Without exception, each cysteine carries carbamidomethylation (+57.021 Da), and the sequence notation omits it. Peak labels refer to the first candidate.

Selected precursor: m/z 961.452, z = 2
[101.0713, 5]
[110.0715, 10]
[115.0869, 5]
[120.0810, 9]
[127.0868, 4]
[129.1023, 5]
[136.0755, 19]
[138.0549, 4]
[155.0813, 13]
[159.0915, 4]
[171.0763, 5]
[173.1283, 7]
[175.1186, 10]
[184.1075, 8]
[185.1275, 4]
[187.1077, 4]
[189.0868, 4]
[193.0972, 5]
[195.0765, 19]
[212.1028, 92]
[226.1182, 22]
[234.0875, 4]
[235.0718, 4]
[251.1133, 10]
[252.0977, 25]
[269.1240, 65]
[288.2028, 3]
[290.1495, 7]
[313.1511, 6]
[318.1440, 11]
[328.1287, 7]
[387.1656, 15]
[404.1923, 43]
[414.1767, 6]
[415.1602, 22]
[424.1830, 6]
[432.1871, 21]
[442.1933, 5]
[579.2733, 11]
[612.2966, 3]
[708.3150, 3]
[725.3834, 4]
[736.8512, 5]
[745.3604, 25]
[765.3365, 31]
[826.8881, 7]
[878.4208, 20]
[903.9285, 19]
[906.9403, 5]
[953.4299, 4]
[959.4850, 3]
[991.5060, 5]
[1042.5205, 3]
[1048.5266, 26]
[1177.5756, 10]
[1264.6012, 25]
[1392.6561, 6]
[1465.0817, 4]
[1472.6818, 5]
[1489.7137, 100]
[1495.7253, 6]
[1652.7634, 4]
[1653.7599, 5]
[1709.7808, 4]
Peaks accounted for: y1 175.12, y2 288.20, y4 579.27, y5 708.32, y6 765.34, y7 878.42, y8 991.51, y9 1048.53, y10 1177.58, y11 1264.60, y12 1392.66, y13 1489.71, y13 2+ 745.36, y14 1652.76, y14 2+ 826.89, y16 2+ 903.93, b2 212.10, b3 269.12, b4 432.19, y13-NH3 1472.68, y13-NH3 2+ 736.85, b2-NH3 195.08, b3-H2O 251.11, b3-NH3 252.10, b4-H2O 414.18, b4-NH3 415.16, a2 184.11, a4 404.19, int(PG-CO) 127.09, int(PG) 155.08, int(PQ) 226.12, int(PQS) 313.15, int(PGY) 318.14, int(PQSE) 442.19, int(PQSEGL) 612.30, imm Q 101.07, imm Y 136.08, y14 isotope 1653.76
First choice: NPGYPQSEGLLGECMIR isolated at M+1
Est. probability: 90%
PTMs: only the fixed ones
Elemental formula: C81H129N23O27S2
Monoisotopic mass: 1919.8870 Da
Explained intensity: 84%
Order taken from the database: C14-M15

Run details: Organism(s): Homo sapiens. The study follows nerve growth factor (NGF)-induced TrkA signaling over time in human neuroblastoma SH-SY5Y cells with tetracycline-inducible TrkA expression. Triple SILAC-labelled cells were stimulated with NGF for different times and analysed at the phosphoproteome, interactome and proteome level, in biological replicates. Each run mixes three time points, one per SILAC label. The sample: strain: SH-SY5Y; material: cells; genotype: tetracycline-inducible TrkA expression, induced; treatment: NGF, unstimulated control (SILAC mix); method: Q Exactive, triple SILAC labelling; extract: whole proteome, fractionated; silac time points: 0, 24, 48 h; fraction: F7. The protein sample was treated with trypsin for digestion. Fragment ions were generated by HCD.